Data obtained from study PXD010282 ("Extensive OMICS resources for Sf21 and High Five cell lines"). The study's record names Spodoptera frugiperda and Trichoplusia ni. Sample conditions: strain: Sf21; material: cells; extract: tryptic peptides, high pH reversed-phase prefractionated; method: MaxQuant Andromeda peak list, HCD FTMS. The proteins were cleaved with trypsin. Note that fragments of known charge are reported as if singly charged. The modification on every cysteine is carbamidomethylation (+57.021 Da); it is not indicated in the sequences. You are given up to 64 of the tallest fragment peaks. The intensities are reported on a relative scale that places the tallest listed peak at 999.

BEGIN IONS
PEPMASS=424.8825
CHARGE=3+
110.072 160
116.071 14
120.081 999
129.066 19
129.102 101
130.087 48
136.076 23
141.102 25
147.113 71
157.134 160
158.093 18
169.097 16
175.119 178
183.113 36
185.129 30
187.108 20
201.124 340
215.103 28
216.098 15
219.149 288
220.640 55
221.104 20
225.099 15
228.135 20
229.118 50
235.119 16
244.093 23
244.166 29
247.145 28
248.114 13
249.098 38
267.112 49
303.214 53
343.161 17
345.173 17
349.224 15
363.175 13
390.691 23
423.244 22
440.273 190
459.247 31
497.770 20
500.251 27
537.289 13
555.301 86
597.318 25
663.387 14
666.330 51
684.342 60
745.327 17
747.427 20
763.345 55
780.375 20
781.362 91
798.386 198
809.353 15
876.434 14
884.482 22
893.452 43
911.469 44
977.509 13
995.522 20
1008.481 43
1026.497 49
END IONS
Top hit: FVDLNEDHKR
Confidence: near certain, 99%
Modifications: none | Elemental formula: C55H85N17O18 | Calculated monoisotopic mass: 1271.6258 Da | Precursor mass error: -0.1 ppm | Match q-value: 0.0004 | Neutral mass: 1271.626 Da | Residues the ladder does not order: F1-V2
Peaks accounted for:
175.12  y1
303.21  y2
440.27  y3
220.64  y3²⁺
555.30  y4
684.34  y5
798.39  y6
911.47  y7
1026.50  y8
247.15  b2
158.09  y1-NH3
423.24  y3-NH3
537.29  y4-H2O
666.33  y5-H2O
780.38  y6-H2O
781.36  y6-NH3
390.69  y6-H2O²⁺
893.45  y7-H2O
1008.48  y8-H2O
219.15  a2
187.11  int VD-CO
201.12  int DL-CO
215.10  int VD
216.10  int NE-CO
228.14  int LN
229.12  int DL
244.09  int NE
343.16  int DLN
110.07  immonium H
120.08  immonium F